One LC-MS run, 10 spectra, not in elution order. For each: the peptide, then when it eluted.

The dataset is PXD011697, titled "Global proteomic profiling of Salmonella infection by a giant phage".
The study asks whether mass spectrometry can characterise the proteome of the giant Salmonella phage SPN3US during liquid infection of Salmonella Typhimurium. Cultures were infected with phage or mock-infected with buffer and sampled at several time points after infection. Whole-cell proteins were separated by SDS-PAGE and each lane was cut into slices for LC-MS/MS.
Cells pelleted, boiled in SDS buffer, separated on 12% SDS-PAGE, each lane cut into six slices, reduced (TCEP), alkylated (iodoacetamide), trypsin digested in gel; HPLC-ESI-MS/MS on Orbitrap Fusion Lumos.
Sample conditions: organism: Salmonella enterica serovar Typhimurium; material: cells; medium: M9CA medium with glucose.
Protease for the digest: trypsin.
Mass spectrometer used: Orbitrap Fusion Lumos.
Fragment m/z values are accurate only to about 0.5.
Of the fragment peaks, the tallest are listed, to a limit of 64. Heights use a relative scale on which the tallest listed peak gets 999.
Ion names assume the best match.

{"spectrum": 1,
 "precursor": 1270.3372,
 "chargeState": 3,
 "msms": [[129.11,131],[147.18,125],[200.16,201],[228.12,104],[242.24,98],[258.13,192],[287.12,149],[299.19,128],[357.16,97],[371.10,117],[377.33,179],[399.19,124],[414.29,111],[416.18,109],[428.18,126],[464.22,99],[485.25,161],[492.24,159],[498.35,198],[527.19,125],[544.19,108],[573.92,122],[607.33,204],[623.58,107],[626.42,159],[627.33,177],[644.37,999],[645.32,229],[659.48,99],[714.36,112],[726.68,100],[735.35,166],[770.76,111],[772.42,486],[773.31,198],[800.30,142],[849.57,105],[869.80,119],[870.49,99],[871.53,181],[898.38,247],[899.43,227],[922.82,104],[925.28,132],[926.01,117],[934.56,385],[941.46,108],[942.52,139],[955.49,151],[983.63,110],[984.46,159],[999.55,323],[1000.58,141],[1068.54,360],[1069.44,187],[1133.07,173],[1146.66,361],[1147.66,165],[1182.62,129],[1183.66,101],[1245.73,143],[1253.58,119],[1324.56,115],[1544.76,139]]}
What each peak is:
147.18,y1
377.33,y3
644.37,y6
772.42,y7
871.53,y8
942.52,y9
999.55,y10
1146.66,y11
573.92,y11^2
1245.73,y12
623.58,y12^2
1544.76,y15
242.24,b3
492.24,b5
607.33,b6
735.35,b7
898.38,b8
955.49,b9
1068.54,b10
1182.62,b11
1253.58,b12
1324.56,b13
934.56,b18^2
984.46,b19^2
1133.07,b22^2
129.11,y1-H2O
228.12,y2-H2O
626.42,y6-H2O
627.33,y6-NH3 or b12^2
645.32,y6 iso1
773.31,y7 iso1
1000.58,y10 iso1
1069.44,b10 iso1
1147.66,y11 iso1
1183.66,b11 iso1
Sequence: VAALHDQYGINAAQSAQEVAQVADIVFGAVKPGIMVK
P(correct): 0.99
Lower-ranked matches: -
Retention time: 119.4 min

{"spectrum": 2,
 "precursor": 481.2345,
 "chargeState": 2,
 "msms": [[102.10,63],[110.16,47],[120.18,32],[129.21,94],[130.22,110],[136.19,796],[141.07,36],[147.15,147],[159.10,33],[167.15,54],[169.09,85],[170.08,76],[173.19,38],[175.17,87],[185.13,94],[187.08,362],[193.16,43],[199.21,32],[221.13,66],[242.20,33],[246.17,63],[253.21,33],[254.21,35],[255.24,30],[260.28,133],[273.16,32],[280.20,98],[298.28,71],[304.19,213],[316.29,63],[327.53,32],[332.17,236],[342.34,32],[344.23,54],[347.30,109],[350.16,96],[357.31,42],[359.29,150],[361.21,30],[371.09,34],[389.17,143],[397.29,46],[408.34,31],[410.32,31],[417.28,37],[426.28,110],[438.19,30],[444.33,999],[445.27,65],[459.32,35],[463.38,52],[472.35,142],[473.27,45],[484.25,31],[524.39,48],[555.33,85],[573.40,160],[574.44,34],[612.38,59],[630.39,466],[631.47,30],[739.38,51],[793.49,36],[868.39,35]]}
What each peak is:
147.15,y1
260.28,y2
347.30,y3
444.33,y4
573.40,y5
630.39,y6
793.49,y7
397.29,y7^2
169.09,b2
332.17,b3
389.17,b4
129.21,y1-H2O
130.22,y1-NH3
242.20,y2-H2O
555.33,y5-H2O
612.38,y6-H2O
371.09,b4-H2O
141.07,a2
304.19,a3
361.21,a4
472.35,precursor-H2O^2
136.19,Imm-Y
445.27,y4 iso1
574.44,y5 iso1
631.47,y6 iso1
Sequence: (pyro)-QGYGEPSLK
P(correct): 0.99
Lower-ranked matches: -
Retention time: 42.9 min

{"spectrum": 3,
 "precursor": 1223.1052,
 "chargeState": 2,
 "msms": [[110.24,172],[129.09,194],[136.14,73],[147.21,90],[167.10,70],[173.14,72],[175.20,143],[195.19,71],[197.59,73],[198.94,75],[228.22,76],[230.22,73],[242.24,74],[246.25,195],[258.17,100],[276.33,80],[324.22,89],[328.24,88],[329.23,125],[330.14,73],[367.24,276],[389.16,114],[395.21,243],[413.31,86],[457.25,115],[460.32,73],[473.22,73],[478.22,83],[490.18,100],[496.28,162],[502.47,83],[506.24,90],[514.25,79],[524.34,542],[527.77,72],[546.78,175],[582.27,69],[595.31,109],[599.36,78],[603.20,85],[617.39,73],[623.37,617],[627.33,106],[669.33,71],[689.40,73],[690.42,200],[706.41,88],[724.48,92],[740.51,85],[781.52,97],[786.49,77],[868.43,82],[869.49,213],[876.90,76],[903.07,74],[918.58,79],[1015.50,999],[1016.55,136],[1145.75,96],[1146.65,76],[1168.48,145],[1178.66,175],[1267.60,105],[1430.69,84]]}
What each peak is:
147.21,y1
276.33,y2
389.16,y3
502.47,y4
690.42,y6
918.58,y8
1015.50,y9
1178.66,y10
258.17,b3
395.21,b4
524.34,b5
623.37,b6
724.48,b7
781.52,b8
868.43,b9
527.77,b11^2
1168.48,b12
1267.60,b13
1430.69,b14
129.09,y1-H2O
903.07,y17-H2O^2
506.24,b5-H2O
706.41,b7-H2O
173.14,a2
230.22,a3
367.24,a4
496.28,a5
595.31,a6
110.24,Imm-H
136.14,Imm-Y
1016.55,y9 iso1
Sequence: SLGHEVTGSDANVYPPMSTLLEK
P(correct): 0.99
Lower-ranked matches: -
Retention time: 71.4 min

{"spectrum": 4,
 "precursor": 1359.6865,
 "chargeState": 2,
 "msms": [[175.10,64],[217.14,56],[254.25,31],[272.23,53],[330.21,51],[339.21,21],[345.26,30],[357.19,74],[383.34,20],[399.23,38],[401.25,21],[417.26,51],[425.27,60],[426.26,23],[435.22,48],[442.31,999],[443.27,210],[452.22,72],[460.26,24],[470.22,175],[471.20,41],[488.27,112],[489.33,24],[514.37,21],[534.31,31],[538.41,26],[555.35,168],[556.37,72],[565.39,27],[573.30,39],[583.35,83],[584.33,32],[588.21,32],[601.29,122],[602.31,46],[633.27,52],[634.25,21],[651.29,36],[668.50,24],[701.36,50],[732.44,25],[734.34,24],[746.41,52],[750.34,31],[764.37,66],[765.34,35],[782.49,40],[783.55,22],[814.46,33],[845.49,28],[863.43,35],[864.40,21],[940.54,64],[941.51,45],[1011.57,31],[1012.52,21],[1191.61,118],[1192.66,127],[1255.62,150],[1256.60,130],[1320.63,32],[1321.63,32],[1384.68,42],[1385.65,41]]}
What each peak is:
175.10,y1
345.26,y3
442.31,y4
555.35,y5
668.50,y6
782.49,y7
940.54,y9
1011.57,y10
1255.62,y12
1384.68,y13
217.14,b2
330.21,b3
417.26,b4
488.27,b5
601.29,b6
764.37,b7
863.43,b8
425.27,y4-NH3
538.41,y5-NH3
399.23,b4-H2O
470.22,b5-H2O
583.35,b6-H2O
746.41,b7-H2O
845.49,b8-H2O
460.26,a5
573.30,a6
426.26,y4-NH3 iso1
443.27,y4 iso1
489.33,b5 iso1
556.37,y5 iso1
584.33,b6-H2O iso1
602.31,b6 iso1
765.34,b7 iso1
783.55,y7 iso1
864.40,b8 iso1
941.51,y9 iso1
1012.52,y10 iso1
1256.60,y12 iso1
1385.65,y13 iso1
Sequence: SEISALYVEDNIEPM(ox)AGTNIIPGLR
P(correct): 0.99
Lower-ranked matches: -
Retention time: 92.4 min

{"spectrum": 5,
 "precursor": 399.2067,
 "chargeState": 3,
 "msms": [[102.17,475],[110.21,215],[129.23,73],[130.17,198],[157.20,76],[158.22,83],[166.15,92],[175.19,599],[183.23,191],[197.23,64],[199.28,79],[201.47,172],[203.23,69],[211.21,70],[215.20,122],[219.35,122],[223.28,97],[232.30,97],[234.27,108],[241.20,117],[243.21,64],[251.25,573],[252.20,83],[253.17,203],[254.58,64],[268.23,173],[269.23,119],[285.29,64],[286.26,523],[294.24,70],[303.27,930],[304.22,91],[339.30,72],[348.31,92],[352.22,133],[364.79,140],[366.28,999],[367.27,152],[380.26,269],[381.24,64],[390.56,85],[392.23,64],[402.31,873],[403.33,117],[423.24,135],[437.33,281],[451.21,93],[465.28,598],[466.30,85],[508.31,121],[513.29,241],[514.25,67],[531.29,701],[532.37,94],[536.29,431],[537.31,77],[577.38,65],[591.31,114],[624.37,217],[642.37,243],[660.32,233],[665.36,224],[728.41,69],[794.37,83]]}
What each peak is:
175.19,y1
303.27,y2
402.31,y3
531.29,y4
660.32,y5
251.25,b2
465.28,b4
536.29,b5
665.36,b6
794.37,b7
157.20,y1-H2O
285.29,y2-H2O
513.29,y4-H2O
642.37,y5-H2O
223.28,a2
437.33,a4
366.28,y6^2 or b3
110.21,Imm-H
403.33,y3 iso1
466.30,b4 iso1
514.25,y4-H2O iso1
532.37,y4 iso1
537.31,b5 iso1
Sequence: LHDVAEEVQR
P(correct): 0.99
Lower-ranked matches: -
Retention time: 39.6 min

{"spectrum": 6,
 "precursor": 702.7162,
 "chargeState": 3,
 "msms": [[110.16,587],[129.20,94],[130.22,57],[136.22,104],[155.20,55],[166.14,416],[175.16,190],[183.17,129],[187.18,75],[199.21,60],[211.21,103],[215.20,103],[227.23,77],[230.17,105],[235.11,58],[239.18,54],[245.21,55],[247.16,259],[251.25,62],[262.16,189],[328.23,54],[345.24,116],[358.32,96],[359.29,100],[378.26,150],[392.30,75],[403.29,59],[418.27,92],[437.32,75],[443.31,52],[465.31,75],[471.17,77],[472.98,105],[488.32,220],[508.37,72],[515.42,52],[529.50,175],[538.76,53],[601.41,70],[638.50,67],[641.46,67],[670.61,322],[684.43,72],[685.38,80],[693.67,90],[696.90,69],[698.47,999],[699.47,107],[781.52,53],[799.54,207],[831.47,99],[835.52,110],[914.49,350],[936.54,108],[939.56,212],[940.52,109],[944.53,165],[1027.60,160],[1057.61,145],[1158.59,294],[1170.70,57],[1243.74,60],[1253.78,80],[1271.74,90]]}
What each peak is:
175.16,y1
262.16,y2
488.32,y4
601.41,y5
698.47,y6
835.52,y7
418.27,y7^2
936.54,y8
638.50,y11^2
251.25,b2
508.37,b4
831.47,b7
944.53,b8
472.98,b8^2
1057.61,b9
529.50,b9^2
1170.70,b10
1271.74,b11
471.17,y4-NH3
684.43,b6-H2O
685.38,b6-NH3
1253.78,b11-H2O
110.16,Imm-H
136.22,Imm-Y
699.47,y6 iso1
Sequence: YSTRPPEILLTHPLPESR
P(correct): 0.99
Lower-ranked matches: -
Retention time: 59.7 min

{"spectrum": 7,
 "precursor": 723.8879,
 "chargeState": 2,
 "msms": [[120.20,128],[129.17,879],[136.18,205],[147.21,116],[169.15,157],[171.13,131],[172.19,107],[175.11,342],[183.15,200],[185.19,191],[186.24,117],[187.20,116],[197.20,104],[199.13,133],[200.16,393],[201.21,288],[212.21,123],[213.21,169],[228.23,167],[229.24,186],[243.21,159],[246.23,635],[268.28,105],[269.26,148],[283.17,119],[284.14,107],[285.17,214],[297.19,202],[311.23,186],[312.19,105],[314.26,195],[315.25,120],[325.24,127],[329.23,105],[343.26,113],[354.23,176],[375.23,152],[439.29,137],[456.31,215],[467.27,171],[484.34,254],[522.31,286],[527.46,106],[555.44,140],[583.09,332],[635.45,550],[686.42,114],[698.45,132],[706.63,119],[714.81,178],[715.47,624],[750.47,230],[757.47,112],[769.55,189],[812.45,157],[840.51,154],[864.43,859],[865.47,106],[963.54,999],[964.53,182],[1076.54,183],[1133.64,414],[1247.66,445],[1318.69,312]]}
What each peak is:
175.11,y1
246.23,y2
375.23,y3
522.31,y4
635.45,y5
750.47,y6
864.43,y7
963.54,y8
1076.54,y9
1133.64,y10
1247.66,y11
1318.69,y12
200.16,b2
314.26,b3
484.34,b5
812.45,b8
228.23,y2-H2O
229.24,y2-NH3
183.15,b2-NH3
297.19,b3-NH3
354.23,b4-NH3
467.27,b5-NH3
343.26,a4
456.31,a5
555.44,a6
714.81,precursor-H2O^2
120.20,Imm-F
865.47,y7 iso1
964.53,y8 iso1
Sequence: KANGLVNDIFEAR
P(correct): 0.99
Lower-ranked matches: -
Retention time: 62.9 min

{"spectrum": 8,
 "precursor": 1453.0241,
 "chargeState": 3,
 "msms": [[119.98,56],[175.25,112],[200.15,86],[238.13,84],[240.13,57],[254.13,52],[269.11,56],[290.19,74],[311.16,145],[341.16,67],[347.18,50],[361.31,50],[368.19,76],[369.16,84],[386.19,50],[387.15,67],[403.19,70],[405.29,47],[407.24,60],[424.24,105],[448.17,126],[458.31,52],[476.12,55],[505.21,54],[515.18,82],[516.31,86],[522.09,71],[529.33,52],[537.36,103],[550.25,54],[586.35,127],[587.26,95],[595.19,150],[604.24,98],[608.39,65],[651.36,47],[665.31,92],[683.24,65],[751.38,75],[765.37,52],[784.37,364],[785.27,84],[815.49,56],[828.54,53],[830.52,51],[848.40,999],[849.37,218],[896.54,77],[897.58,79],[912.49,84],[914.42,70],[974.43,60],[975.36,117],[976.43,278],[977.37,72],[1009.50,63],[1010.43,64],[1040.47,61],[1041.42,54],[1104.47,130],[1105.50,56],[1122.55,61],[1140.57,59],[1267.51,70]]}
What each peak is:
175.25,y1
290.19,y2
448.17,y4
595.19,y5
751.38,y7
848.40,y8
976.43,y9
1104.47,y10
1267.51,y11
975.36,y17^2
200.15,b2
386.19,b4
604.24,b6
815.49,b8
914.42,b9
1140.57,b11
269.11,b3-H2O
368.19,b4-H2O
369.16,b4-NH3
515.18,b5-H2O
586.35,b6-H2O
683.24,b7-H2O
1009.50,b10-H2O
1010.43,b10-NH3
119.98,Imm-F
849.37,y8 iso1
977.37,y9 iso1
1105.50,y10 iso1
Sequence: QASVFAPNVLILDQNM(ox)TPSAFFPSSYFTYQQPGVM(ox)SADR
P(correct): 0.98
Lower-ranked matches: -
Retention time: 108.5 min

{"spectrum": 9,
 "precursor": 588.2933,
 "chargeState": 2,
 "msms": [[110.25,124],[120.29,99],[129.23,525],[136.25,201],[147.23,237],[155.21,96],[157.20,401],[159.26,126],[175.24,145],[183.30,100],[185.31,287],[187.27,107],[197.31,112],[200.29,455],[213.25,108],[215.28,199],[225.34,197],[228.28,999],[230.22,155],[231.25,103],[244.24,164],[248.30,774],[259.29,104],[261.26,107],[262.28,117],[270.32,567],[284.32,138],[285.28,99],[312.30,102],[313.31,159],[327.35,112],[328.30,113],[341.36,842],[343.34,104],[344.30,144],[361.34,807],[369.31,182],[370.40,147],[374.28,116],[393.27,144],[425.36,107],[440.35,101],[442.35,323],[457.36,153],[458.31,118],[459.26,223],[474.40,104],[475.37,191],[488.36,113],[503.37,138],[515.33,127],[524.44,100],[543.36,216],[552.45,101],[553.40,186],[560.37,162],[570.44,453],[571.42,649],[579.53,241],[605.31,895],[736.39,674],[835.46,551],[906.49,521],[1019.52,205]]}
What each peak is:
147.23,y1
262.28,y2
393.27,y3
605.31,y5
736.39,y6
835.46,y7
906.49,y8
1019.52,y9
157.20,b2
270.32,b3
341.36,b4
440.35,b5
571.42,b6
244.24,y2-H2O
553.40,b6-H2O
129.23,a2
313.31,a4
579.53,precursor-H2O^2
Sequence: GVLAVMPDMDK
P(correct): 0.99
Lower-ranked matches: -
Retention time: 64.7 min

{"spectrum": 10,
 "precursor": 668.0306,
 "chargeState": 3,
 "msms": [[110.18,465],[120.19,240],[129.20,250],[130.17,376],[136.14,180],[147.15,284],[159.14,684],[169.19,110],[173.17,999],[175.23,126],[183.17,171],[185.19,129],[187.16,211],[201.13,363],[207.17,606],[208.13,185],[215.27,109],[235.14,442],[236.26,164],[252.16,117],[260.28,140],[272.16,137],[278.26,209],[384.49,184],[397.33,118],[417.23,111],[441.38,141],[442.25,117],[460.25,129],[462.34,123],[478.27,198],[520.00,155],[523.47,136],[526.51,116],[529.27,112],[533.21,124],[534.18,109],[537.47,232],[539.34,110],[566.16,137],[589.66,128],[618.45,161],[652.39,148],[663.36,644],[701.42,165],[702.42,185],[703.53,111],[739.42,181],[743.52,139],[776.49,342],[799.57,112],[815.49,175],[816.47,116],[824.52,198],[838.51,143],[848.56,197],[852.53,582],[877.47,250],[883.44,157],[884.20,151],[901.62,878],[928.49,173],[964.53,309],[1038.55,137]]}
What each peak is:
147.15,y1
278.26,y2
478.27,y4
663.36,y6
776.49,y7
877.47,y8
964.53,y9
815.49,y14^2
901.62,y16^2
201.13,b2
529.27,b5
739.42,b7
852.53,b8
1038.55,b9
520.00,b9^2
928.49,b17^2
460.25,y4-H2O
183.17,b2-H2O
173.17,a2
824.52,a8
159.14,Imm-W
Sequence: TVGDRPLLWSTLGQSLMK
P(correct): 0.99
Lower-ranked matches: -
Retention time: 83.1 min